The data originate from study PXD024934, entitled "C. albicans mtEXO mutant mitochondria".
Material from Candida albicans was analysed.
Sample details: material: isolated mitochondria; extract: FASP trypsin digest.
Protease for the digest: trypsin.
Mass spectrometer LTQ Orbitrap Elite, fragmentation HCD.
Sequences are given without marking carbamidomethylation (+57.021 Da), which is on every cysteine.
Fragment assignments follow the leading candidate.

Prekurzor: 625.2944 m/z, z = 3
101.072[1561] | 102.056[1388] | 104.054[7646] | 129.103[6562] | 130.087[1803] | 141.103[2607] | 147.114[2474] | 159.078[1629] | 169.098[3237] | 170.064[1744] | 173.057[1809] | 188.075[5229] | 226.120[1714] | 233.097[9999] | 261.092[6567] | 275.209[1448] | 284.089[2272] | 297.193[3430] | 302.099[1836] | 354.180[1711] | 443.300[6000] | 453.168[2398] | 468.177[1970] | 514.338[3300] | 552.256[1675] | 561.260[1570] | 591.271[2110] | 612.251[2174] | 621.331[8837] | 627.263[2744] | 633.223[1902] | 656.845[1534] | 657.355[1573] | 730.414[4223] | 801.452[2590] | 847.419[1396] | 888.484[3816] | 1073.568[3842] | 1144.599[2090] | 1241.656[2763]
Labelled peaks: 147.114 (y1 +K); 275.209 (y2 +K); 443.300 (y4 +PA); 514.338 (y5 +A); 730.414 (y7 +SE); 801.452 (y8 +A); 888.484 (y9 +S); 1073.568 (y12 +GGA); 1144.599 (y13 +A); 1241.656 (y14 +P); 621.331 (y14++); 656.845 (y15++ +A); 261.092 (b2 +ME); 633.223 (b6); 129.103 (y1-H2O); 130.087 (y1-NH3); 233.097 (a2); 141.103 (internal AP-CO); 159.078 (internal AS); 169.098 (internal AP); 173.057 (internal GD); 226.120 (internal PAG); 284.089 (internal EGD-H2O); 297.193 (internal PAK); 302.099 (internal EGD); 354.180 (internal PAGGA); 102.056 (immonium E); 104.054 (immonium M)
Candidate peptides:
* MEEGDAPAGGASASEAPAKK [0.99]
Monoisotopic mass: 1872.8524 Da | Share of listed intensity explained: 79% | Bond coverage: 12 of 19 | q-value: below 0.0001 | Protein match: dihydrolipoyllysine-residue succinyltransferase (KGD2, A0A1D8PTH3) | Protein's organism: Candida albicans | Observed mass: 1872.861 Da | Residues the ladder does not order: M1-E2, E3-D5, G9-A11, S14-E15, P17-A18